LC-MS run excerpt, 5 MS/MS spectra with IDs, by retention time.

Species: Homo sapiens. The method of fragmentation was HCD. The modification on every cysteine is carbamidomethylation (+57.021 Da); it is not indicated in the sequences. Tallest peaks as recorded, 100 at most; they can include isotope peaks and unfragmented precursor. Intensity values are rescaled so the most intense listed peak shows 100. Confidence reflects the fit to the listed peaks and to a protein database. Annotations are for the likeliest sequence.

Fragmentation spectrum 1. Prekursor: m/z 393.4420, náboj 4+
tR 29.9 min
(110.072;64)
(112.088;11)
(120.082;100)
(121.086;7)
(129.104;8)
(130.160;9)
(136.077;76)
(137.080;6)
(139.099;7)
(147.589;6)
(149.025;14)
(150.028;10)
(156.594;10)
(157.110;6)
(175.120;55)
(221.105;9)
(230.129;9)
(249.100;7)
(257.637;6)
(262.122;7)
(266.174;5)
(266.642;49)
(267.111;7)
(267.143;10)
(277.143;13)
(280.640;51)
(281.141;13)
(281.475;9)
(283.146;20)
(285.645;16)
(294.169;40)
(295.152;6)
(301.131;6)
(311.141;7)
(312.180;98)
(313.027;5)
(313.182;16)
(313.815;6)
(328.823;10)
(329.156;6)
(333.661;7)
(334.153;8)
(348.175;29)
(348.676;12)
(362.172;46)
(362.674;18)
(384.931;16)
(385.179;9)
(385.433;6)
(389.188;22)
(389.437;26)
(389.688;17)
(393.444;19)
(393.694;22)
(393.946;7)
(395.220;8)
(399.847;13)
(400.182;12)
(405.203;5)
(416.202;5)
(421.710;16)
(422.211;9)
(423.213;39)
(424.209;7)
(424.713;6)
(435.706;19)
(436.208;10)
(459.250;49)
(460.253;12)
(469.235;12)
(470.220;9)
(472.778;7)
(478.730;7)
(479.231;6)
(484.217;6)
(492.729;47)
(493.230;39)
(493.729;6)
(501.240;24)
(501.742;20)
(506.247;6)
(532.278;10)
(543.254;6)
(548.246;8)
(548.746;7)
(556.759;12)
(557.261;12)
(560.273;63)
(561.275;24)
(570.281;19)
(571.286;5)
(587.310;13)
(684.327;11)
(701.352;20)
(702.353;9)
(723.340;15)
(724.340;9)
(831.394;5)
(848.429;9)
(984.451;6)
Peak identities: 110.072 H immonium; 112.088 R-NH3 immonium; 120.082 F immonium; 121.086 F immonium 13C; 136.077 Y immonium; 137.080 Y immonium 13C; 147.589 b2^2+; 156.594 y2^2+; 157.110 y1-H2O; 175.120 y1; 230.129 y3^2+; 249.100 HE-H2O internal; 262.122 FN internal; 266.174 a2; 267.111 HE internal; 277.143 b2-NH3; 280.640 b4^2+; 281.141 b4^2+ 13C; 283.146 YF-CO internal; 285.645 y4-NH3^2+; 294.169 b2; 295.152 y2-NH3; 301.131 HY internal; 311.141 YF internal; 312.180 y2; 313.182 y2 13C; 328.823 b7^3+; 329.156 b7^3+ 13C; 362.172 b5^2+; 362.674 b5^2+ 13C; 389.188 parent-NH3^4+; 389.437 parent-NH3^4+ 13C; 389.688 parent-NH3^4+ 13C2; 393.444 parent^4+; 393.694 parent^4+ 13C; 393.946 parent^4+ 13C2; 395.220 a3; 405.203 b3-H2O; 416.202 y6-NH3^2+; 423.213 b3; 435.706 b6^2+; 436.208 b6^2+ 13C; 459.250 y3; 460.253 y3 13C; 484.217 b7-NH3^2+; 492.729 b7^2+; 493.230 b7^2+ 13C; 493.729 b7^2+ 13C2; 506.247 y7^2+; 532.278 a4; 548.246 b8-NH3^2+; 548.746 b8-NH3^2+ 13C; 556.759 b8^2+; 557.261 b8^2+ 13C; 560.273 b4; 561.275 b4 13C; 570.281 y4-NH3; 571.286 y4-NH3 13C; 587.310 y4; 684.327 y5-NH3; 701.352 y5; 702.353 y5 13C; 723.340 b5; 724.340 b5 13C; 831.394 y6-NH3; 848.429 y6; 984.451 b7
Leading candidate: RHEHYFNQFHR
Probability: 99%
Lower-ranked matches: none close
Modified residues: none; Backbone bonds with an ion: 9 of 10; Species: Homo sapiens

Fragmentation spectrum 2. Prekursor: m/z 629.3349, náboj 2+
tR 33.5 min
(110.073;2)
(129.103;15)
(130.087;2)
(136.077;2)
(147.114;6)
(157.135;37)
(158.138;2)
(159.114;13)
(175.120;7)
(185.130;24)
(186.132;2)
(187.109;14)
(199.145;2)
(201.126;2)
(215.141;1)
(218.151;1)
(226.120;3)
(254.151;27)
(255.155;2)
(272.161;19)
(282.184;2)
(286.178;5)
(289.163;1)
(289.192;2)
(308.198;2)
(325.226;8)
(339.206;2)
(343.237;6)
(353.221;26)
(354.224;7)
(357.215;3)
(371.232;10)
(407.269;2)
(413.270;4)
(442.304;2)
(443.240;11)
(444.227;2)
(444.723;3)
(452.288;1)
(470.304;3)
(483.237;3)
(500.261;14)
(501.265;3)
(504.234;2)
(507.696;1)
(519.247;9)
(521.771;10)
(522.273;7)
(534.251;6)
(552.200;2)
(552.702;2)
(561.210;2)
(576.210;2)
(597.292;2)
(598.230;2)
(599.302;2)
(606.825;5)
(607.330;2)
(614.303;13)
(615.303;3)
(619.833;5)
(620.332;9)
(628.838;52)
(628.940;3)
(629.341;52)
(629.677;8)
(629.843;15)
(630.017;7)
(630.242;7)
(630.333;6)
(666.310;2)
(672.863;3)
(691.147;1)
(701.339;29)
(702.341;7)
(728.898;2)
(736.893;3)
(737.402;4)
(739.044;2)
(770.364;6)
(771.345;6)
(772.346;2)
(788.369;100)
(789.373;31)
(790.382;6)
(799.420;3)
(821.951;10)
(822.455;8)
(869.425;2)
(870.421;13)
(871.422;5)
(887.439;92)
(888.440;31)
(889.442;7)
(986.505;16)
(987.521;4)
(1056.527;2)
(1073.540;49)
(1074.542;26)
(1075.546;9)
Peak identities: 157.135 a2; 158.138 a2 13C; 159.114 SV-CO internal; 175.120 y1; 185.130 b2; 186.132 b2 13C; 187.109 SV internal; 199.145 VV internal; 201.126 IS internal; 254.151 b3-H2O; 255.155 b3-H2O 13C; 272.161 b3; 286.178 SVV internal; 289.163 y2; 343.237 a4; 353.221 b4-H2O; 354.224 b4-H2O 13C; 371.232 b4; 442.304 a5; 443.240 y4; 444.227 y9^2+; 452.288 b5-H2O; 470.304 b5; 483.237 y5-NH3; 500.261 y5; 501.265 y5 13C; 614.303 y6; 615.303 y6 13C; 620.332 parent-H2O^2+; 701.339 y7; 702.341 y7 13C; 770.364 y8-H2O; 771.345 y8-NH3; 772.346 y8-NH3 13C; 788.369 y8; 789.373 y8 13C; 790.382 y8 13C2; 869.425 y9-H2O; 870.421 y9-NH3; 871.422 y9-NH3 13C; 887.439 y9; 888.440 y9 13C; 889.442 y9 13C2; 986.505 y10; 1073.540 y11; 1074.542 y11 13C; 1075.546 y11 13C2
Leading candidate: AISVVSSNGPGNR
Probability: 99%
Lower-ranked matches: none close
Modified residues: none; Backbone bonds with an ion: 10 of 12; Species: Homo sapiens

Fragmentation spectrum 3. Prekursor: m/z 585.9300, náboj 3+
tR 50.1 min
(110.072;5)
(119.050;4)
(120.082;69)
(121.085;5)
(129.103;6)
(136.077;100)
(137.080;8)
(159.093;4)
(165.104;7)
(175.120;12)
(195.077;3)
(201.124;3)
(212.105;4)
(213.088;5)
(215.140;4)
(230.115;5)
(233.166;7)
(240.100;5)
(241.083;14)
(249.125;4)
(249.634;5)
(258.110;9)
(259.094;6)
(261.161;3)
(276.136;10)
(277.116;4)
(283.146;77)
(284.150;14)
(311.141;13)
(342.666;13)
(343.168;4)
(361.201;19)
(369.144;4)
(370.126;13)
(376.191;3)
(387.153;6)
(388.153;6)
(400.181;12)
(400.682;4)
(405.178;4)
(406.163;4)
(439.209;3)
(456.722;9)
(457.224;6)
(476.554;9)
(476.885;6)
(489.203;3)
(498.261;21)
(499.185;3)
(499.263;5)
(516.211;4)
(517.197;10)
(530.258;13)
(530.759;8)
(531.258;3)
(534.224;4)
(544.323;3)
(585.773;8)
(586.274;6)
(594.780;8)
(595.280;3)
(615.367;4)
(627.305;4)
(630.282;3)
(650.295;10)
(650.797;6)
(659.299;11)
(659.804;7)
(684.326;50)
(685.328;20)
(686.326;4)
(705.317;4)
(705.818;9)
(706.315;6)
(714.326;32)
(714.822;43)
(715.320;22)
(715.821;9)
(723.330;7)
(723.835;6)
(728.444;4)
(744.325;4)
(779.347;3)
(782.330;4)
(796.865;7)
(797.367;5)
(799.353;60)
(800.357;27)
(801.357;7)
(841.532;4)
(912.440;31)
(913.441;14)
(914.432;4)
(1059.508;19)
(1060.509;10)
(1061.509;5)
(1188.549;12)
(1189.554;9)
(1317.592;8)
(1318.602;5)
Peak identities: 110.072 H immonium; 120.082 F immonium; 121.085 F immonium 13C; 136.077 Y immonium; 137.080 Y immonium 13C; 159.093 W immonium; 175.120 y1; 230.115 QE-CO internal; 233.166 FL-CO internal; 240.100 QE-H2O internal; 241.083 EE-H2O internal; 249.634 y3^2+; 258.110 QE internal; 259.094 EE internal; 261.161 FL internal; 276.136 FQ internal; 283.146 a2; 284.150 a2 13C; 311.141 b2; 342.666 y5^2+; 343.168 y5^2+ 13C; 361.201 y2; 369.144 QEE-H2O internal; 376.191 FLD internal; 387.153 QEE internal; 388.153 EEF-H2O internal; 400.181 y6^2+; 400.682 y6^2+ 13C; 405.178 FQE internal; 406.163 EEF internal; 456.722 y7^2+; 457.224 y7^2+ 13C; 498.261 y3; 499.263 y3 13C; 530.258 y8^2+; 530.759 y8^2+ 13C; 531.258 y8^2+ 13C2; 534.224 FQEE internal; 594.780 y9^2+; 595.280 y9^2+ 13C; 627.305 y4; 650.295 y10-H2O^2+; 650.797 y10-H2O^2+ 13C; 659.299 y10^2+; 659.804 y10^2+ 13C; 684.326 y5; 685.328 y5 13C; 686.326 y5 13C2; 714.326 y11-H2O^2+; 714.822 y11-NH3^2+; 715.320 y11-NH3^2+ 13C; 715.821 y11-NH3^2+ 13C2; 723.330 y11^2+; 723.835 y11^2+ 13C; 782.330 y6-NH3; 796.865 y12^2+; 797.367 y12^2+ 13C; 799.353 y6; 800.357 y6 13C; 801.357 y6 13C2; 912.440 y7; 913.441 y7 13C; 1059.508 y8; 1060.509 y8 13C; 1061.509 y8 13C2; 1188.549 y9; 1189.554 y9 13C; 1317.592 y10; 1318.602 y10 13C
Leading candidate: YFQEEFLDGEHWR
Probability: 90%
Lower-ranked matches: none close
Modified residues: none; Backbone bonds with an ion: 12 of 12; Species: Homo sapiens

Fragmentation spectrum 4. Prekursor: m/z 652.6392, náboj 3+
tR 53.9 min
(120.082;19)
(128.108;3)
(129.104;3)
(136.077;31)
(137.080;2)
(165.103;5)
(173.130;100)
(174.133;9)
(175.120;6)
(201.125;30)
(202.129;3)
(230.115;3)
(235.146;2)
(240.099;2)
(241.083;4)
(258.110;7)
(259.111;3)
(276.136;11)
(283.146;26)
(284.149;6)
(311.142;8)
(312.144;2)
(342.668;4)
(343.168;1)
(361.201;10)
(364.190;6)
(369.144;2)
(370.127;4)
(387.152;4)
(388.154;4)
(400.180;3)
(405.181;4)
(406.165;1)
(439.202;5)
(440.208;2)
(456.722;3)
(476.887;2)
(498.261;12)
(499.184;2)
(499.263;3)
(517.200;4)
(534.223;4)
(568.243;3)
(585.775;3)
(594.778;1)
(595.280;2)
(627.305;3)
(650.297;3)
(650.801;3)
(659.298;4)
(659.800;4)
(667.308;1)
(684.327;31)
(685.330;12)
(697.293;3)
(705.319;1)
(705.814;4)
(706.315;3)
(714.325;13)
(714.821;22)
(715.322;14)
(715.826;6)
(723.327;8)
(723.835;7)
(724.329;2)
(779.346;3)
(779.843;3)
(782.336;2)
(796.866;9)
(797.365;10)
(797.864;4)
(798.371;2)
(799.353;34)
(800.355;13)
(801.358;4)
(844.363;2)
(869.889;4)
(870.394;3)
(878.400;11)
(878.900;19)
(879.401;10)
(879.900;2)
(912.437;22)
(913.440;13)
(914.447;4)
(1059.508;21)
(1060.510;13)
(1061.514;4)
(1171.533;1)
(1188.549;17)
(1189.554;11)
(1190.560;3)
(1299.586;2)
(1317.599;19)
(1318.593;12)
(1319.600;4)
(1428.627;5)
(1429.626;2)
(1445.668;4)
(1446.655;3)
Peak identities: 120.082 F immonium; 136.077 Y immonium; 137.080 Y immonium 13C; 173.130 a2; 174.133 a2 13C; 175.120 y1; 201.125 b2; 202.129 b2 13C; 230.115 QE-CO internal; 240.099 QE-H2O internal; 258.110 QE internal; 259.111 QE internal 13C; 276.136 FQ internal; 283.146 YF-CO internal; 284.149 YF-CO internal 13C; 311.142 YF internal; 312.144 YF internal 13C; 342.668 y5^2+; 343.168 y5^2+ 13C; 361.201 y2; 364.190 b3; 369.144 QEE-H2O internal; 387.152 QEE internal; 388.154 EEF-H2O internal; 400.180 y6^2+; 405.181 FQE internal; 406.165 EEF internal; 439.202 YFQ internal; 440.208 YFQ internal 13C; 456.722 y7^2+; 498.261 y3; 499.263 y3 13C; 534.223 FQEE internal; 568.243 YFQE internal; 585.775 y9-H2O^2+; 594.778 y9^2+; 627.305 y4; 650.297 y10-H2O^2+; 650.801 y10-H2O^2+ 13C; 659.298 y10^2+; 659.800 y10^2+ 13C; 684.327 y5; 685.330 y5 13C; 714.325 y11-H2O^2+; 714.821 y11-NH3^2+; 715.322 y11-NH3^2+ 13C; 715.826 y11-NH3^2+ 13C2; 723.327 y11^2+; 723.835 y11^2+ 13C; 796.866 y12^2+; 797.365 y12^2+ 13C; 797.864 y12^2+ 13C2; 798.371 y12^2+ 13C3; 799.353 y6; 800.355 y6 13C; 801.358 y6 13C2; 869.889 y13-NH3^2+; 870.394 y13-NH3^2+ 13C; 878.400 y13^2+; 878.900 y13^2+ 13C; 879.401 y13^2+ 13C2; 879.900 y13^2+ 13C3; 912.437 y7; 913.440 y7 13C; 914.447 y7 13C2; 1059.508 y8; 1060.510 y8 13C; 1061.514 y8 13C2; 1171.533 y9-NH3; 1188.549 y9; 1189.554 y9 13C; 1190.560 y9 13C2; 1299.586 y10-H2O; 1317.599 y10; 1318.593 y10 13C; 1319.600 y10 13C2; 1428.627 y11-NH3; 1429.626 y11-NH3 13C; 1445.668 y11
Leading candidate: TVYFQEEFLDGEHWR
Probability: 99%
Lower-ranked matches: none close
Modified residues: none; Backbone bonds with an ion: 13 of 14; Species: Homo sapiens

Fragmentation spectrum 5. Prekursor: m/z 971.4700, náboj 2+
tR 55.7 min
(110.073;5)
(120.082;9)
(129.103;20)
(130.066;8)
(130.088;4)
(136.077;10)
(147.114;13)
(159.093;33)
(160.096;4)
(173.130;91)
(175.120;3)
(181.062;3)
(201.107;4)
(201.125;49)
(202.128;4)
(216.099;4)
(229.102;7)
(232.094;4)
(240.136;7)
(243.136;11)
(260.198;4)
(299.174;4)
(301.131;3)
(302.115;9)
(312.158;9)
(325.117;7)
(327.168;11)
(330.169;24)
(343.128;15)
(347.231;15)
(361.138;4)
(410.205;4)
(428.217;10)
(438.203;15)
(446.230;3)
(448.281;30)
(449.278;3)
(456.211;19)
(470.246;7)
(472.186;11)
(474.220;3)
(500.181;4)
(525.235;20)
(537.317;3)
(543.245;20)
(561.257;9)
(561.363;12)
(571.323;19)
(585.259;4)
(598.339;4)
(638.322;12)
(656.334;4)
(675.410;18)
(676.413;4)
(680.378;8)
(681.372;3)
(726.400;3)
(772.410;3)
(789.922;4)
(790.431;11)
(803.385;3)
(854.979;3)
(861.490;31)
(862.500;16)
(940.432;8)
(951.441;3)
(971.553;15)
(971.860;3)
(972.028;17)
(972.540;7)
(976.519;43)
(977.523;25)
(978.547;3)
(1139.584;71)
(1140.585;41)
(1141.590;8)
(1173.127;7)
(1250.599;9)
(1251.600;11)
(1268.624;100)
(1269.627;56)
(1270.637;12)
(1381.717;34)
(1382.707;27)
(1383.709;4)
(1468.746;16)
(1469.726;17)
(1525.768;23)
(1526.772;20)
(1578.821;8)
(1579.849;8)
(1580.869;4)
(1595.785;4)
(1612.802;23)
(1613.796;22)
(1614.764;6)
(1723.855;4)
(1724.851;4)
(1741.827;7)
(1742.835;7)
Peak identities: 129.103 y1-H2O; 130.088 y1-NH3; 136.077 Y immonium; 147.114 y1; 159.093 W immonium; 160.096 W immonium 13C; 173.130 a2; 201.125 b2; 202.128 b2 13C; 232.094 SGS internal; 243.136 IE internal; 260.198 y2; 301.131 WN internal; 302.115 DW internal; 312.158 b3-H2O; 330.169 b3; 347.231 y3; 361.138 ESGS internal; 446.230 a5; 448.281 y4; 456.211 b5-H2O; 474.220 b5; 543.245 b6-H2O; 561.257 b6; 561.363 y5; 656.334 b7-H2O; 675.410 y6; 676.413 y6 13C; 803.385 b8; 861.490 y7; 862.500 y7 13C; 976.519 y8; 977.523 y8 13C; 1139.584 y9; 1140.585 y9 13C; 1141.590 y9 13C2; 1251.600 y10-NH3; 1268.624 y10; 1269.627 y10 13C; 1270.637 y10 13C2; 1381.717 y11; 1468.746 y12; 1525.768 y13; 1526.772 y13 13C; 1595.785 y14-NH3; 1612.802 y14; 1613.796 y14 13C; 1741.827 y15; 1742.835 y15 13C
Leading candidate: SIESGSIEYDWNLTSLK
Probability: 90%
Lower-ranked matches: none close
Modified residues: none; Backbone bonds with an ion: 15 of 16; Species: Homo sapiens